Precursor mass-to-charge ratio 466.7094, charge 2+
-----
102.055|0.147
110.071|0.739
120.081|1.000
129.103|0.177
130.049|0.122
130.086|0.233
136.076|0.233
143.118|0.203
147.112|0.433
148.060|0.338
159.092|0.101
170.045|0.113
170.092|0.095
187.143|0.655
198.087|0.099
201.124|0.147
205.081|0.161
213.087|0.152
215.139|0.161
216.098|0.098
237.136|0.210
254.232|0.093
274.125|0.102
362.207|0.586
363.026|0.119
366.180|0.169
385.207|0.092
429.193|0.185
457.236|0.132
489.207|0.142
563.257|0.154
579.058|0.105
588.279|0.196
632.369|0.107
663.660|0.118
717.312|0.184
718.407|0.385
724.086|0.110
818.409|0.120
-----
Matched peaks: {"148.060": "y1 +E", "205.081": "y2 +G", "489.207": "y4 +HF", "588.279": "y5 +V", "717.312": "y6 +E", "216.098": "b3 +GGT", "130.049": "y1-H2O", "429.193": "y8-H2O^2+", "198.087": "b3-H2O", "563.257": "b6-H2O", "102.055": "Imm-E", "110.071": "Imm-H", "120.081": "Imm-F"}
Best candidate: GGTEVHFGE - 0.99
Precursor error: +0.7 ppm; Intensity explained: 41%; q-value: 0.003; Taxon: Bacillus amyloliquefaciens; Neutral mass: 931.404 Da

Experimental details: Sampled organism(s): Bacillus amyloliquefaciens. Digestion protease: trypsin. Instrument | Q Exactive.